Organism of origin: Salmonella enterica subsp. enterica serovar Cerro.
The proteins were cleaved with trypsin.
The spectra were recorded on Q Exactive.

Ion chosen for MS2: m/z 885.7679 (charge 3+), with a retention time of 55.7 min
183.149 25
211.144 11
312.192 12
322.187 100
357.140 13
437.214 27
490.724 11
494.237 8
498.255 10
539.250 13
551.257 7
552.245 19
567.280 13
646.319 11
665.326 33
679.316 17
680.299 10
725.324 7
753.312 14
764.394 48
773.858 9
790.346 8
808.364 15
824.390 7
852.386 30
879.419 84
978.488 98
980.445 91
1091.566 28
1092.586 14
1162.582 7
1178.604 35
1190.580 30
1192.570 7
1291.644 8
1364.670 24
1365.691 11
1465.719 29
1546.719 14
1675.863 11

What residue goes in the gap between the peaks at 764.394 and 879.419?
It works out to 115.025, which fits aspartate (D) (residue mass 115.027).

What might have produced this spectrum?
1. TAEGGAEHVQPITGESIVDVLDDFR [99%]

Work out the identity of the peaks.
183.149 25 PI-CO internal
211.144 11 PI internal
312.192 12 PIT internal
322.187 100 y2
357.140 13 unassigned
437.214 27 y3
490.724 11 b10²⁺
494.237 8 EHVQ internal
498.255 10 PITGE internal
539.250 13 b11²⁺
551.257 7 unassigned
552.245 19 y4
567.280 13 unassigned
646.319 11 b13²⁺
665.326 33 y5
679.316 17 unassigned
680.299 10 unassigned
725.324 7 a8
753.312 14 b8
764.394 48 y6
773.858 9 b16-H2O²⁺
790.346 8 unassigned
808.364 15 unassigned
824.390 7 a9
852.386 30 b9
879.419 84 y7
978.488 98 y8
980.445 91 b10
1091.566 28 y9
1092.586 14 unassigned
1162.582 7 a12
1178.604 35 y10
1190.580 30 b12
1192.570 7 unassigned
1291.644 8 unassigned
1364.670 24 y12
1365.691 11 unassigned
1465.719 29 y13
1546.719 14 b16-H2O
1675.863 11 y15

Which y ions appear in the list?
y2, y3, y4, y5, y6, y7, y8, y9, y10, y12, y13 and y15.

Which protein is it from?
tRNA/rRNA methyltransferase (A6E75_03555, A0A2T9QCY8), residues 242 to 266 (not unique: other genes encoding it, 2).

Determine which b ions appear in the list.
b8, b9, b10, b11, b12 and b13.

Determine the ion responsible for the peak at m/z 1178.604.
m/z 1178.604: y10, the last 10 residues (SIVDVLDDFR), charge 1+.